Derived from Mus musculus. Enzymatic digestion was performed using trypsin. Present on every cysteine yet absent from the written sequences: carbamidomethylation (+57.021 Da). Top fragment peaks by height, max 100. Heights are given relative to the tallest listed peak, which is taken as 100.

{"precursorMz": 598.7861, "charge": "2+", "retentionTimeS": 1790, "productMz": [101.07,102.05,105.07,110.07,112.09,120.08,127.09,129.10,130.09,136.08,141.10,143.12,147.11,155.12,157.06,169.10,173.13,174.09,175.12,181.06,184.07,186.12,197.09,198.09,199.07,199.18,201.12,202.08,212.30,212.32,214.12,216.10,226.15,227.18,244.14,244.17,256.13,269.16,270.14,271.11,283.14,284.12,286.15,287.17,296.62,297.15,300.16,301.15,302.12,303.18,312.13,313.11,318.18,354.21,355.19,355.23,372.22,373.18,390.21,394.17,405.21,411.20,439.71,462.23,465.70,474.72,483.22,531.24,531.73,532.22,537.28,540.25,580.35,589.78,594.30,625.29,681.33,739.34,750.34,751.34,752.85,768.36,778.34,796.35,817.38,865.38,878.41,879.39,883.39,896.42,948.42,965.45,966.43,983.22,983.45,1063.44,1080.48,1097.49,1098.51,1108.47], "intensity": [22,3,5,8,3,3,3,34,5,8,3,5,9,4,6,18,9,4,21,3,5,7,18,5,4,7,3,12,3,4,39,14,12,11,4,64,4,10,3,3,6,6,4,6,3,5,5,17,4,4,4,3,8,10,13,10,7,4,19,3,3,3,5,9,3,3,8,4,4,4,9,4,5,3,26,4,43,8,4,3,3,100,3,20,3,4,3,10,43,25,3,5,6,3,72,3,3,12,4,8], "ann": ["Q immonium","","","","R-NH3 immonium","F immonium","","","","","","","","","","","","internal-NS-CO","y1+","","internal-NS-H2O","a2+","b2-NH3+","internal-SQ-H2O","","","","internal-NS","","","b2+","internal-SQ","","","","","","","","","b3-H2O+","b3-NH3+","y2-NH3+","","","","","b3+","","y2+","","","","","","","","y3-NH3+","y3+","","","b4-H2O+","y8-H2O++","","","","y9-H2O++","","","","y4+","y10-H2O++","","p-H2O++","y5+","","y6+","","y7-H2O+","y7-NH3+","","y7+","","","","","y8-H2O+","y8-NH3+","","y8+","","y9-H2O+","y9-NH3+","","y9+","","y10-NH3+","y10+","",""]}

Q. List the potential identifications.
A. VNSQSSGFSQR, 0.99

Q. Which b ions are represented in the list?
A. b2 and b3.

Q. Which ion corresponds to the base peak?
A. The ion observed at m/z 768.36 is y7+. It represents the last 7 residues (SSGFSQR), charge 1+.

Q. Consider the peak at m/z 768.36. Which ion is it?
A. The ion at m/z 768.36 is y7+, corresponding to the last 7 residues (SSGFSQR), charge 1+.

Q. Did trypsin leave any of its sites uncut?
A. None present.